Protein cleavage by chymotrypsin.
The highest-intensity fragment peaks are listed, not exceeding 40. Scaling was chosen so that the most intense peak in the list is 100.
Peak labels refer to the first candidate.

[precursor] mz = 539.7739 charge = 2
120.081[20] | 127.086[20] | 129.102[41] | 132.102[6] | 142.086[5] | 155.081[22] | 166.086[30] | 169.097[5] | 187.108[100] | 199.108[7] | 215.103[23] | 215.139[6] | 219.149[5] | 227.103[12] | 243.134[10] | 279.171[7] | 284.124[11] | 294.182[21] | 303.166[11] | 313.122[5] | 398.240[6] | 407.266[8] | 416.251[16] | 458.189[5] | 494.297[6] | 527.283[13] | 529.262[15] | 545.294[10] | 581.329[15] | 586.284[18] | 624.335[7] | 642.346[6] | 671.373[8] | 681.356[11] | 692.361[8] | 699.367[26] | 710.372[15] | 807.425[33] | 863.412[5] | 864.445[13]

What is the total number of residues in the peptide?
Number of residues: 10.

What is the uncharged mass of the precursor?
1077.533 Da, which is the difference m/z − 1.00728 multiplied by 2.

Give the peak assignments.
166.09 [y1+ +F], 279.17 [y2+ +I], 407.27 [y3+ +K], 494.30 [y4+ +S], 581.33 [y5+ +S], 710.37 [y6+ +E], 807.43 [y7+ +P], 864.45 [y8+ +G], 215.10 [b2+ +DV], 692.36 [y6-H2O+], 187.11 [a2+], 127.09 [int(GP-CO)], 155.08 [int(GP)], 199.11 [int(PE-CO)], 227.10 [int(PE)], 284.12 [int(GPE)], 303.17 [int(SSK)], 416.25 [int(SSKI)], 529.26 [int(PESSK)], 642.35 [int(PESSKI)], 120.08 [immonium F]

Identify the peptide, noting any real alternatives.
DVGPESSKIF (99%)

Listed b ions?
b2.

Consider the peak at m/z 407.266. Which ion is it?
It is y3+ at m/z 407.266: the last 3 residues (KIF), charge 1+.

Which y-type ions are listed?
y1, y2, y3, y4, y5, y6, y7 and y8.

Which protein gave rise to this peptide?
Probable phosphoglycerate kinase (pgk-1, P91427), residues 314 to 323.